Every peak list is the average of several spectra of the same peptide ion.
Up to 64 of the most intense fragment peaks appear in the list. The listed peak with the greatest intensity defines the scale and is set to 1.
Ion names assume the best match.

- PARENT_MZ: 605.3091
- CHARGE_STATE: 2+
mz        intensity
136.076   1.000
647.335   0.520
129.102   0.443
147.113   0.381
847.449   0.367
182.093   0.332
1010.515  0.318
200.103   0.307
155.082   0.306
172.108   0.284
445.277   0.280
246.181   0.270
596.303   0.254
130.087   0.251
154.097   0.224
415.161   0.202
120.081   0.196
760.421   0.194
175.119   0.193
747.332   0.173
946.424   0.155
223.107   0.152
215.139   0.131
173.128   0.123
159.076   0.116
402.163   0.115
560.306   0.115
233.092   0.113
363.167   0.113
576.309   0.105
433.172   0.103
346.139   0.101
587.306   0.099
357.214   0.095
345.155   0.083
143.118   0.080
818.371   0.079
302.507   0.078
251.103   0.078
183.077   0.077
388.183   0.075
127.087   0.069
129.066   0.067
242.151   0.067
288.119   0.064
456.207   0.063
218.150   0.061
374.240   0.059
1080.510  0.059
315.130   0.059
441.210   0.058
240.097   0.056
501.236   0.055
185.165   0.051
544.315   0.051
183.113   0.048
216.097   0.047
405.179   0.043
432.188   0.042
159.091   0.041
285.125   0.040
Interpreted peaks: 129.102 = y1-H2O, 130.087 = y1-NH3, 136.076 = Imm-Y, 147.113 = y1, 172.108 = a2, 182.093 = b2-H2O, 183.077 = b2-NH3, 200.103 = b2, 223.107 = internal YS-CO, 233.092 = internal YS-H2O, 246.181 = y2, 251.103 = internal YS, 315.130 = internal DAQ, 345.155 = b3-H2O, 346.139 = b3-NH3, 357.214 = y3-NH3, 363.167 = b3, 374.240 = y3, 402.163 = internal SDAQ, 432.188 = b4-H2O, 433.172 = b4-NH3, 445.277 = y4, 560.306 = y5, 596.303 = p-H2O^2, 647.335 = y6, 747.332 = b7-H2O, 760.421 = y7, 818.371 = b8-H2O, 847.449 = y8, 946.424 = b9-H2O, 1010.515 = y9
Sequences that fit:
  QAYSLSDAQVK, 0.99
Modifications: none
Theoretical neutral mass: 1208.6037 Da
Bonds covered: 9 of 10
Protein's organism: Escherichia coli
Order not shown by the fragments: Q1-A2

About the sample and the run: Species of origin: Escherichia coli. The technique used to fragment the peptides was HCD.